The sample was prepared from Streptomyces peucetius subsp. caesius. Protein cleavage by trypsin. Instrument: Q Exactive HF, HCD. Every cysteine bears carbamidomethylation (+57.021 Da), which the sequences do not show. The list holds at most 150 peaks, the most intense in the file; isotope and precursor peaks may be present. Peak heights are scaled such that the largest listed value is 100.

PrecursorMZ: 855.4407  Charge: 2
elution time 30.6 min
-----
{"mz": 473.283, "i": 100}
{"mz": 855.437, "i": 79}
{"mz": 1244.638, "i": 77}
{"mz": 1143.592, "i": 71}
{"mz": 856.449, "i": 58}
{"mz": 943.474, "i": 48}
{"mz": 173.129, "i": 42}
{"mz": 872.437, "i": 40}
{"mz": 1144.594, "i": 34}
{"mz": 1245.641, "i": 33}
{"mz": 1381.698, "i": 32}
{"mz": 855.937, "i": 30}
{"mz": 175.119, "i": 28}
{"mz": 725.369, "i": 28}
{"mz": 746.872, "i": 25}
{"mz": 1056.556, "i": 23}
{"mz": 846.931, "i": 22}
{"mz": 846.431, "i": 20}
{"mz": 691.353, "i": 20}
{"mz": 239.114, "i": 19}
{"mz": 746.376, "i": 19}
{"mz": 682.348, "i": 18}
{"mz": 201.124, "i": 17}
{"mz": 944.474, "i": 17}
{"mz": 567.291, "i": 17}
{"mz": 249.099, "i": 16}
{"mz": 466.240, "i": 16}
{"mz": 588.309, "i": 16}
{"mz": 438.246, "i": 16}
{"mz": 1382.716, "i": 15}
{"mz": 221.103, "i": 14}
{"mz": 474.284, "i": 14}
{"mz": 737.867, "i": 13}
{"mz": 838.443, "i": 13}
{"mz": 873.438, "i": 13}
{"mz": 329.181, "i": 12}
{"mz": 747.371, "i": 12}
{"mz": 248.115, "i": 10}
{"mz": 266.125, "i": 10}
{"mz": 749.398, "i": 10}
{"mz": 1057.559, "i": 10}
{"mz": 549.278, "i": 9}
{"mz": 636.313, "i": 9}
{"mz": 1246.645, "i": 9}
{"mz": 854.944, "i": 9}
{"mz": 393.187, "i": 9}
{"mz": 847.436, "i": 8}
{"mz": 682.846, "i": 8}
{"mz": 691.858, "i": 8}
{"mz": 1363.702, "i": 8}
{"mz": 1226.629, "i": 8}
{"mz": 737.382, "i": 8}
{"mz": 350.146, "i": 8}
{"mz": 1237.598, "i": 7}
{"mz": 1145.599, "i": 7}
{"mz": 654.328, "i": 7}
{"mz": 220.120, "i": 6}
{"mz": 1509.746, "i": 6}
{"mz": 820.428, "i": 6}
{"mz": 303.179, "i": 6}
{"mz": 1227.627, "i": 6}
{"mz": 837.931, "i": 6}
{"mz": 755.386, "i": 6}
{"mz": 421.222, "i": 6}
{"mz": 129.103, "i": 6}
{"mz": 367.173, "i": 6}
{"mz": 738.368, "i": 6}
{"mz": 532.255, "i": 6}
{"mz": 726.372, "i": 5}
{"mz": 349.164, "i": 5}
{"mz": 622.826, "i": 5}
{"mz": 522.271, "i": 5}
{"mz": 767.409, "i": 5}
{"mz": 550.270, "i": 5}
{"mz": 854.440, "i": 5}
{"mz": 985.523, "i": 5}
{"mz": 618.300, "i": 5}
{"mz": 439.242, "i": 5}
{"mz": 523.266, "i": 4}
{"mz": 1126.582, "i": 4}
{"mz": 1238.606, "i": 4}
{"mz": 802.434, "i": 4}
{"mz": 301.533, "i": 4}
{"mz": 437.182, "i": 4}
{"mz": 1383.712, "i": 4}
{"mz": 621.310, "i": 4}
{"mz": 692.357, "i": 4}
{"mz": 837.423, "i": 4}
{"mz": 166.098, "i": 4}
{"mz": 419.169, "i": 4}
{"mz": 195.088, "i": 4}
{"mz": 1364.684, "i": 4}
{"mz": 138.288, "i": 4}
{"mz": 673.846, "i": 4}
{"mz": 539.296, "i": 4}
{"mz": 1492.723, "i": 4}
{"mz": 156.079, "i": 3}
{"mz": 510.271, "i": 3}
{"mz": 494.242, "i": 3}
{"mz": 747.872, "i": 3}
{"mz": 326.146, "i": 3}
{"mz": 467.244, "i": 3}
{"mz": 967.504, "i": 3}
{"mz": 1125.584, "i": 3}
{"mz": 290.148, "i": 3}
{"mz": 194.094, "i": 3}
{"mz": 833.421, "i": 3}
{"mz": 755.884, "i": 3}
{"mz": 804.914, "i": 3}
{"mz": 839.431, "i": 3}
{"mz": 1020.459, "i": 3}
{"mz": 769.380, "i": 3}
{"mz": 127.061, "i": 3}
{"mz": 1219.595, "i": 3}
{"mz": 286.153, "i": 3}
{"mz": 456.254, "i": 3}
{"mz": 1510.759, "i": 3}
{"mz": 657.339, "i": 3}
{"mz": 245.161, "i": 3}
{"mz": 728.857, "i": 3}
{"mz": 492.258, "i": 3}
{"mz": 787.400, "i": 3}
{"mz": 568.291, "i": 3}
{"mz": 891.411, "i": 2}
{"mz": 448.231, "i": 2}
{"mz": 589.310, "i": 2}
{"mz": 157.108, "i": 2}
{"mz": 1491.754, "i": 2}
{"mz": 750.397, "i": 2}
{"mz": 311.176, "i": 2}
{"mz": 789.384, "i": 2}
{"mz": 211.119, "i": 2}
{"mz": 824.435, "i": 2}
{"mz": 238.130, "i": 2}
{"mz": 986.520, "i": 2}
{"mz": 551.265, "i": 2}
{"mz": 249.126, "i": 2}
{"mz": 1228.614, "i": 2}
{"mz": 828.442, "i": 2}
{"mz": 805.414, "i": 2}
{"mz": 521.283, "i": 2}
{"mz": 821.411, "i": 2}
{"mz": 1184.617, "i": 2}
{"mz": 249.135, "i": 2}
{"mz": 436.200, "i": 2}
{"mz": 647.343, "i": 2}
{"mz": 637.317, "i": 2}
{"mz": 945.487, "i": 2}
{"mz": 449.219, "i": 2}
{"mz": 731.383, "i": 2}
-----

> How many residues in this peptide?
The peptide has 15 residues.

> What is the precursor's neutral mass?
The neutral mass is 1708.867 Da, from (m/z − 1.00728) × 2.

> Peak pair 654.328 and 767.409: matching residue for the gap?
The gap amounts to 113.081; the matching residue is leucine or isoleucine (L/I) at residue mass 113.084.

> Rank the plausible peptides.
TVQHTSLAFHDGLQR
Estimated probability: 99%

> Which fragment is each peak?
473.283 y4 | 855.437 prec(2+) | 1244.638 y11 | 1143.592 y10 | 943.474 y8 | 173.129 a2 | 872.437 y7 | 1144.594 y10+i | 1245.641 y11+i | 1381.698 y12 | 855.937 prec(2+)+i | 175.119 y1 | 725.369 y6 | 746.872 y13-NH3(2+) | 1056.556 y9 | 846.931 prec-H2O(2+)+i | 846.431 prec-H2O(2+) | 691.353 y12(2+) | 239.114 int HT | 746.376 y13-H2O(2+) | 682.348 y12-H2O(2+) | 201.124 b2 | 944.474 y8+i | 567.291 b5 | 466.240 b4 | 588.309 y5 | 438.246 a4 | 221.103 int HT-H2O | 474.284 y4+i | 838.443 b8 | 873.438 y7+i | 329.181 b3 | 747.371 y13-NH3(2+)+i | 266.125 int QH | 749.398 b7-H2O | 1057.559 y9+i | 549.278 b5-H2O | 636.313 b6-H2O | 1246.645 y11+2i | 847.436 prec-H2O(2+)+2i | 682.846 y12-H2O(2+)+i | 691.858 y12(2+)+i | 1363.702 y12-H2O | 1226.629 y11-H2O | 1237.598 b11 | 1145.599 y10+2i | 654.328 b6 | 1509.746 y13 | 820.428 b8-H2O | 303.179 y2 | 1227.627 y11-H2O+i | 755.386 y13(2+) | 367.173 int QHT | 726.372 y6+i | 349.164 int QHT-H2O | 622.826 y11(2+) | 767.409 b7 | 550.270 b5-NH3 | 985.523 b9 | 1238.606 b11+i | 692.357 y12(2+)+2i | 1364.684 y12-NH3 | 539.296 a5 | 1492.723 y13-NH3 | 747.872 y13-NH3(2+)+2i | 326.146 int HTS | 467.244 b4+i | 967.504 b9-H2O | 1125.584 y10-H2O | 755.884 y13(2+)+i | 804.914 y14(2+) | 1219.595 b11-H2O | 286.153 y2-NH3 | 456.254 y4-NH3 | 1510.759 y13+i | 568.291 b5+i | 448.231 b4-H2O | 589.310 y5+i | 157.108 y1-H2O | 1491.754 y13-H2O | 750.397 b7-H2O+i | 311.176 b3-H2O | 211.119 int HT-CO | 238.130 int QH-CO | 986.520 b9+i | 805.414 y14(2+)+i | 821.411 b8-NH3 | 637.317 b6-H2O+i | 449.219 b4-NH3

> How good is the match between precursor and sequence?
With a calculated m/z of 855.4395, the error comes to +1.4 ppm.

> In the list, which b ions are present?
b2, b3, b4, b5, b6, b7, b8, b9 and b11.

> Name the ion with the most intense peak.
Ion: y4. m/z: 473.283. Corresponds to the last 4 residues (GLQR), charge 1+.